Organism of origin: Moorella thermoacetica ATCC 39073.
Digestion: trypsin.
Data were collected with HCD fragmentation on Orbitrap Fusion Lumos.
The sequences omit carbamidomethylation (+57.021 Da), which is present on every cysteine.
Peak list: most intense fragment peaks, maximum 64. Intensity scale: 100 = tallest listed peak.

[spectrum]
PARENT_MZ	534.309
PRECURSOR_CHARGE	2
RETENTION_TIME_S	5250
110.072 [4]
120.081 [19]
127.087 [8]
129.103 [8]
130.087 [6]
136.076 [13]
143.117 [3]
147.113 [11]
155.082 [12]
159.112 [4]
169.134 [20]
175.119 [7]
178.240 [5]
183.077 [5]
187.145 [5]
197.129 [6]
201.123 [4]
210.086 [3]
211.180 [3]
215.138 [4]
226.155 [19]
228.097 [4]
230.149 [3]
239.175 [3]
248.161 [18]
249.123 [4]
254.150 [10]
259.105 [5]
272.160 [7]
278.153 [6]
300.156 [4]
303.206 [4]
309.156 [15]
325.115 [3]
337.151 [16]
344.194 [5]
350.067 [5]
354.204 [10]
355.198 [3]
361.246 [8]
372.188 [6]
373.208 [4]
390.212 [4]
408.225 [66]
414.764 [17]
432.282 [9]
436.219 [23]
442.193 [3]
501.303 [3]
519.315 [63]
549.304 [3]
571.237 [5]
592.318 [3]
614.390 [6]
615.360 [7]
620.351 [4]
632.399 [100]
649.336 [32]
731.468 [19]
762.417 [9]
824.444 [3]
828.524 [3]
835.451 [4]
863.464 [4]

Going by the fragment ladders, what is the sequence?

Taking the precursor at m/z 534.309 with its charge of 2+, we get a neutral mass of 1066.603 Da.

Take water plus a proton (19.018) as the start and read the y series from the C-terminus:
y1 147.113: +128.095 = K
y2 248.161: +101.048 = T
y3 361.246: +113.085 = L/I
y4 432.282: +71.036 = A
y5 519.315: +87.033 = S
y6 632.399: +113.084 = L/I
y7 731.468: +99.069 = V
y8 828.524: +97.056 = P
The whole peptide (MH+) lies 239.09 above the last y ion, matching residues left unassigned

b-ion ladder, read starting at the N-terminus, from a single proton (1.007):
b? 183.077: +182.070 = residues left unassigned
b? 337.151: +154.074 = a gap, perhaps G + P
b? 436.219: +99.068 = V
b? 549.304: +113.085 = L/I

b 183.077 plus y 828.524 differs from the neutral mass plus two protons by 57.02 = G

What the steps support is <gap 182.070>GPVLSALTK; they leave the rest open. Any L could be I.

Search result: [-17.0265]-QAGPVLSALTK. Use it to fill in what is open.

Gap 182.070 -> [-17.0265]-QA (182.069)
The whole peptide comes to 1066.602 Da, against 1066.603 measured.

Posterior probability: 99%
Matched peaks: 129.103 -> y1-H2O, 130.087 -> y1-NH3, 147.113 -> y1, 155.082 -> a2, 169.134 -> int(PV-CO), 183.077 -> b2, 187.145 -> int(LT-CO), 197.129 -> int(PV), 201.123 -> int(LS), 215.138 -> int(LT), 230.149 -> y2-H2O, 248.161 -> y2, 254.150 -> int(GPV), 272.160 -> int(LSA), 309.156 -> a4, 337.151 -> b4, 361.246 -> y3, 373.208 -> int(SALT), 408.225 -> a5, 414.764 -> y8²⁺, 432.282 -> y4, 436.219 -> b5, 501.303 -> y5-H2O, 519.315 -> y5, 549.304 -> b6, 614.390 -> y6-H2O, 632.399 -> y6, 731.468 -> y7, 828.524 -> y8
Another precursor seems to contribute: DGTSVEFTIGSNIMK, charge 3, m/z 533.60; its peaks: 278.153 -> y2, 592.318 -> y5, 649.336 -> y6, 762.417 -> y7, 863.464 -> y8